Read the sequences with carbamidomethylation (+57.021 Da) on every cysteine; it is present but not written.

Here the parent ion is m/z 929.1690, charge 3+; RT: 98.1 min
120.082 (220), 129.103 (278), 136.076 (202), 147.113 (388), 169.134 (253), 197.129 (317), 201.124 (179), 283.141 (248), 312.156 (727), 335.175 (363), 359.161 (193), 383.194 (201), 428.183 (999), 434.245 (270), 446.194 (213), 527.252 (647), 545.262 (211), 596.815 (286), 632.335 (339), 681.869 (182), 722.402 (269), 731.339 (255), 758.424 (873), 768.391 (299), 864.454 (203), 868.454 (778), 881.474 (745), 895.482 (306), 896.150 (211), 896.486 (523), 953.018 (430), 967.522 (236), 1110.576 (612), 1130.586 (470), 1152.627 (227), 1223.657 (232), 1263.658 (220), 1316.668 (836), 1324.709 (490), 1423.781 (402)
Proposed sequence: VPANTGLDLPVDAVVTLSQHPNIVGMK
Confidence in the match: 99%
Other contenders: none
PTMs: none
Molecular formula: C123H205N33O38S
Calculated monoisotopic mass: 2784.4844 Da
Explained intensity: 57%
Organism: Homo sapiens
Observed mass: 2784.485 Da
Annotation: 129.103 = y1-H2O | 147.113 = y1 | 169.134 = a2 | 197.129 = b2 | 201.124 = int VT | 283.141 = int PAN | 312.156 = int PVD | 335.175 = y3 | 383.194 = int PVDA | 434.245 = y4 | 758.424 = y7 | 768.391 = b8 | 864.454 = b9-NH3 | 881.474 = b9 | 895.482 = y8 | 896.150 = y26^3+ | 896.486 = y26^3+ isotope | 953.018 = y18^2+ | 1110.576 = y10 | 1223.657 = y11 | 1263.658 = b13 | 1324.709 = y12 | 1423.781 = y13

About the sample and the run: The biological source of the sample is Homo sapiens. Sample conditions: material: kidney tissue; method: LC-MS/MS, Q Exactive HF. The fragments were produced by HCD.